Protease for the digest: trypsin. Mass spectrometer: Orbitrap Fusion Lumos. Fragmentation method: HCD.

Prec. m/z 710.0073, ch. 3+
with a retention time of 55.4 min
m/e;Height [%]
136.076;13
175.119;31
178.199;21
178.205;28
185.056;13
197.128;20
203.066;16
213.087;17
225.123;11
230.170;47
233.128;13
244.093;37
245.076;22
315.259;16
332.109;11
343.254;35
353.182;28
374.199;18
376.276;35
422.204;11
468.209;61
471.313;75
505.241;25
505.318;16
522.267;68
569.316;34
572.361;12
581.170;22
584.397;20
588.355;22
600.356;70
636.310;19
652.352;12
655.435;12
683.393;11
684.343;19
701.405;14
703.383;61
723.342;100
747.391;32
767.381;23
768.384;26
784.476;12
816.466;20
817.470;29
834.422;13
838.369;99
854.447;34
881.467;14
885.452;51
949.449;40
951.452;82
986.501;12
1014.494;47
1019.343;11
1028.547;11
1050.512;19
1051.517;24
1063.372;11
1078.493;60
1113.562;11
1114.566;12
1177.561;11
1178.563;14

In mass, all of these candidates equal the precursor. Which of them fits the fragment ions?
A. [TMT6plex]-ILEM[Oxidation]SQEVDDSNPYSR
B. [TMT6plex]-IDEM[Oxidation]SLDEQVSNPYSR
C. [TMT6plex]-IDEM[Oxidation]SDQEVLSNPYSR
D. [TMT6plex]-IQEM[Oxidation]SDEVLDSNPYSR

D, peptide [TMT6plex]-IQEM[Oxidation]SDEVLDSNPYSR.

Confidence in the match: firm
Matched peaks: {"immonium Y": 136.08, "y1": 175.12, "int SD-H2O": 185.06, "int SD": 203.07, "intact tag": 230.17, "int DE": 245.08, "a1": 315.26, "int SDE": 332.11, "b1": 343.25, "b2": 471.31, "y4-NH3": 505.24, "y4": 522.27, "a3": 572.36, "b3": 600.36, "y5": 636.31, "b4-CH4SO": 683.39, "y6": 723.34, "b4": 747.39, "b5": 834.42, "y7": 838.37, "b6-CH4SO": 885.45, "b6": 949.45, "y8": 951.45, "b7-CH4SO": 1014.49, "y9": 1050.51, "y9 isotope": 1051.52, "b7": 1078.49, "b8-CH4SO": 1113.56, "b8-CH4SO isotope": 1114.57, "b8": 1177.56, "b8 isotope": 1178.56}
Likely also present: [TMT6plex]-ALGLAEEDEED (2+), giving b4 584.40, b5 655.44, b6 784.48, b8 1028.55